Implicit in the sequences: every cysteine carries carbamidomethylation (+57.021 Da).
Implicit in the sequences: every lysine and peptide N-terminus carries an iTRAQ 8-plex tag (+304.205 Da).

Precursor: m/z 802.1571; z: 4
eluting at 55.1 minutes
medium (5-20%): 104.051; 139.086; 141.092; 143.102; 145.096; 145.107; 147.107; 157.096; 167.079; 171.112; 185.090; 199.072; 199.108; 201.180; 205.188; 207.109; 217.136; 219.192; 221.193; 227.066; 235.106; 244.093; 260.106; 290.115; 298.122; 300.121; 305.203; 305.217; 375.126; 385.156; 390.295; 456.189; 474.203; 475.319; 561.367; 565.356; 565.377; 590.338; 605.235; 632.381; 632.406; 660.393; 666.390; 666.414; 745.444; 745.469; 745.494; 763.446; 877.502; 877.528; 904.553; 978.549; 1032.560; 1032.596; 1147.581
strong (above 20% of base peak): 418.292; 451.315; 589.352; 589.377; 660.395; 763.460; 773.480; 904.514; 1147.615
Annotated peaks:
451.315	y1 +K
565.356	y2 +N
666.414	y3 +T
763.460	y4 +P
877.502	y5 +N
978.549	y6 +T
418.292	b1 +L
475.319	b2 +G
589.352	b3 +N
660.395	b4 +A
773.480	b5 +L
904.514	b6 +M
1032.596	b7 +Q
1147.615	b8 +D
745.444	y4-H2O
390.295	a1
561.367	a3
632.406	a4
157.096	internal-PS-CO
167.079	internal-PS-H2O
171.112	internal-PT-CO
185.090	internal-PS
199.108	internal-PT
235.106	internal-SF
244.093	internal-QD
260.106	internal-MQ
290.115	internal-MSA
300.121	internal-DPS
474.203	internal-PSMSA
104.051	Imm-M
Peptide: LGNALMQDPSMSAMLESFTNPTNK, 99%
Modifications: only the fixed ones
Molecular formula: C123[13C]14H225N35[15N]2O44S3
Precursor error: -2.7 ppm
Matched intensity: 69%
Species: Arachis hypogaea
Observed mass: 3204.599 Da
Order not shown by the fragments: P9-F18

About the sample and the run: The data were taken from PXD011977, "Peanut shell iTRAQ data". Sample from Arachis hypogaea. Conditions of this sample: run type: fraction series; material: shell; extract: high-pH reversed-phase peptide fraction; itraq channels: mixed treatment conditions. Cleaved with trypsin. Measurements were performed with TripleTOF 5600 as the instrument.